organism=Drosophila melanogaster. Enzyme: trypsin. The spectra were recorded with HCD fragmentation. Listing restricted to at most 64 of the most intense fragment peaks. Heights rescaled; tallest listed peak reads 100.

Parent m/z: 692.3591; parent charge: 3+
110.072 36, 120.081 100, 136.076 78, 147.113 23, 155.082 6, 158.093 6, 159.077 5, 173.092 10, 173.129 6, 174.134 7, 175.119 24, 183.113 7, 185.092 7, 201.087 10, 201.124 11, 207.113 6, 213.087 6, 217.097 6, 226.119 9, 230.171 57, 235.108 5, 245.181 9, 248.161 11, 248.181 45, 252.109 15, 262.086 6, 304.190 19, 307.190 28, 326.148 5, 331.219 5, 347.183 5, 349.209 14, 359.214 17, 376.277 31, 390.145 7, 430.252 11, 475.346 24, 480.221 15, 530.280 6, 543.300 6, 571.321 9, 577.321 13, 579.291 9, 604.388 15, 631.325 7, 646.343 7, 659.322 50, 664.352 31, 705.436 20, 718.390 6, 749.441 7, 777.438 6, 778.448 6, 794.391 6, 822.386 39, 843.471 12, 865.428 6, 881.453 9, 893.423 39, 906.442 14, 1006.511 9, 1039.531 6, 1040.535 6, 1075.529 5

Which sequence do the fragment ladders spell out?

The precursor, m/z 692.3591 with charge state 3+, has neutral mass 2074.055 Da.

Beginning at water plus a proton (19.018), read the y ions from the C-terminus:
y1 376.277: +357.259 = K(+229.16)
y2 475.346: +99.069 = V
y3 604.388: +129.042 = E
y4 705.436: +101.048 = T
Difference between MH+ and the last y ion: 1369.63 = residues not identified by this step

b series, read from the N-terminus, beginning at a proton (1.007):
b1 359.214: +358.207 = E with the terminal +229.16
b3 530.280: +171.066 = a gap that fits G + N (order open)
b4 659.322: +129.042 = E
b5 822.386: +163.064 = Y
b6 893.423: +71.037 = A
b7 1006.511: +113.088 = L/I

The complement of y 705.436 lies 364.12 from b 1006.511: residues not identified by this step

The steps fix [+229.1629]-E{171.066}EYAL{364.12}TEVK[+229.1629], where a mass stands for residues that they leave open. L stands for leucine or isoleucine, which have the same mass.

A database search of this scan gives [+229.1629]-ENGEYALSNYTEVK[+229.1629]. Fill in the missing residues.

171.066 Da is NG, whose residues add up to 171.064.
364.12 Da is SNY, whose residues add up to 364.138.
Whole peptide: calculated 2074.062 Da, measured 2074.055.

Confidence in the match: 99%
Matched peaks:
136.076	immonium Y
230.171	intact tag
331.219	a1+
359.214	b1+
376.277	y1+
475.346	y2+
530.280	b3+
604.388	y3+
631.325	a4+
659.322	b4+
705.436	y4+
794.391	a5+
822.386	b5+
865.428	a6+
893.423	b6+
1006.511	b7+
1075.529	b8-H2O+